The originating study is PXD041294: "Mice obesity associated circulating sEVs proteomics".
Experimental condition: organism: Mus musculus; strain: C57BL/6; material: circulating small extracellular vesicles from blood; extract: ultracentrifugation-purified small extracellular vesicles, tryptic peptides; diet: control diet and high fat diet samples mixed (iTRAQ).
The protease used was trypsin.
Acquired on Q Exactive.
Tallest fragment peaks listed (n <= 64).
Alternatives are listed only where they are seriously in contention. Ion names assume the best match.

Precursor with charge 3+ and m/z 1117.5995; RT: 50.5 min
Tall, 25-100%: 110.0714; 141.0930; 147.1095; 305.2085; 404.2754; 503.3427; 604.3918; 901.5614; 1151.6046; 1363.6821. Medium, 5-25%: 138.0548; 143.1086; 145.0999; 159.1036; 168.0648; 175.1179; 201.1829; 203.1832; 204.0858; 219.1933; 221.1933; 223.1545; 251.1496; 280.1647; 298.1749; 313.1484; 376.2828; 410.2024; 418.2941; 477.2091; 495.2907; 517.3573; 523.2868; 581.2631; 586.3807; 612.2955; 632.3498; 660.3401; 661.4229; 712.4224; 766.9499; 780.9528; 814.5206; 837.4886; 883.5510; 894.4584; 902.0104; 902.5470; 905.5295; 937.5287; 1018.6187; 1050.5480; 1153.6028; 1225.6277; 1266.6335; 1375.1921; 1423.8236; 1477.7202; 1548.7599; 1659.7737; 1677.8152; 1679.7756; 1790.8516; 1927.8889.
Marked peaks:
y1: 175.12
y4: 581.26
y7: 894.46
y9: 1050.55
y10: 1151.60
y11: 1266.63
y12: 1363.68
y13: 1477.72
y14: 1548.76
y15: 1677.82
y16: 1790.85
y22 2+: 1225.63
b1: 404.28
b2: 503.34
b3: 604.39
b5: 814.52
b6: 901.56
b11: 1423.82
b12 2+: 780.95
b13 2+: 837.49
b14 2+: 902.01
b15 2+: 937.53
y3-NH3: 477.21
y15-H2O: 1659.77
b3-H2O: 586.38
b6-H2O: 883.55
a1: 376.28
internal LH-CO: 223.15
internal LH: 251.15
internal VTP-H2O: 280.16
internal VTP: 298.17
internal PTN: 313.15
internal PPTN: 410.20
internal PPTNL: 523.29
internal PPTNLH: 660.34
immonium H: 110.07
tag ion: 305.21
First choice: [iTRAQ8plex]-VVTPLSPPTNLHLEANPDTGVLTVSW[Trp->Kynurenin]ER
Match confidence: 85%
Close rivals: none
Mods: an iTRAQ 8-plex tag on the N-terminus and oxidation to kynurenine on W26
Monoisotopic mass: 3349.7825 Da
Error: -1.7 ppm
Cleavages seen: 17 of 27
Order not fixed by the main ion series: P4-L5, P7-L11, G20-V21, L22-V24, S25-E27